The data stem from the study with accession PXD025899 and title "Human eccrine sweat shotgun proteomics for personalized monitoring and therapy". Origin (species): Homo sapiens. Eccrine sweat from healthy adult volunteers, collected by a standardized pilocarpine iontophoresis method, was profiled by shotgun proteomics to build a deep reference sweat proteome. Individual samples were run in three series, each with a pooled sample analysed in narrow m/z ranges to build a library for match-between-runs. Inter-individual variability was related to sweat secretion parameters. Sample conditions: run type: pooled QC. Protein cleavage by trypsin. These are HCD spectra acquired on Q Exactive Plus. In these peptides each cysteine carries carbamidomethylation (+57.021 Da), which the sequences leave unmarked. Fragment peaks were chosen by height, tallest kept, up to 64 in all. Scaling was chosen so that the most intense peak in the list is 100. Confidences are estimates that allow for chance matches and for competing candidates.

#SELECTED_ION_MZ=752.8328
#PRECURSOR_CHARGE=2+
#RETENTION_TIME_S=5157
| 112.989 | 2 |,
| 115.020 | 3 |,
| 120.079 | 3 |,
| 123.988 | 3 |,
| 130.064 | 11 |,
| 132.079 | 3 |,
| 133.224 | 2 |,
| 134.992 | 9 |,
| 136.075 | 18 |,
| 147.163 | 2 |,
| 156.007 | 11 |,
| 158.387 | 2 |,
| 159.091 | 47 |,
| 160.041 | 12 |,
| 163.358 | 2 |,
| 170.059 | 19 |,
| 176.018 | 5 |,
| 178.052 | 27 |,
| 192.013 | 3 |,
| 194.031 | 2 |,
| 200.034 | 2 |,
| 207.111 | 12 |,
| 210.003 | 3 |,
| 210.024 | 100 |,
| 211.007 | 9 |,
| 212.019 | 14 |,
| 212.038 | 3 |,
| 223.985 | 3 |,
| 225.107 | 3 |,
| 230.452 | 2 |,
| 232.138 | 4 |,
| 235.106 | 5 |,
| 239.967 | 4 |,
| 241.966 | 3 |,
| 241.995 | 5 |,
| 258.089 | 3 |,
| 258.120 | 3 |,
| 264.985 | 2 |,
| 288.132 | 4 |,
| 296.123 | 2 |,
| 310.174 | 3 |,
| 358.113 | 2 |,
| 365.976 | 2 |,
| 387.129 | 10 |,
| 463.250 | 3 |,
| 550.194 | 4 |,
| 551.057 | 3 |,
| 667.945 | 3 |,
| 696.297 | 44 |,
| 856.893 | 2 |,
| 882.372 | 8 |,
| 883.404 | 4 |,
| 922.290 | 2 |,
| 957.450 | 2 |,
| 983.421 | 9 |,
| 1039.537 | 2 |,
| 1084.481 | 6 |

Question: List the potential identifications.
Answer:
1. YAWTTWPCEYK: near certain

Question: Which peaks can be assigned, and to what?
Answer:
310.17	y2+
696.30	y5+
882.37	y6+
983.42	y7+
235.11	b2+
207.11	a2+
387.13	int(PCE)
550.19	int(PCEY)
136.08	immonium Y
159.09	immonium W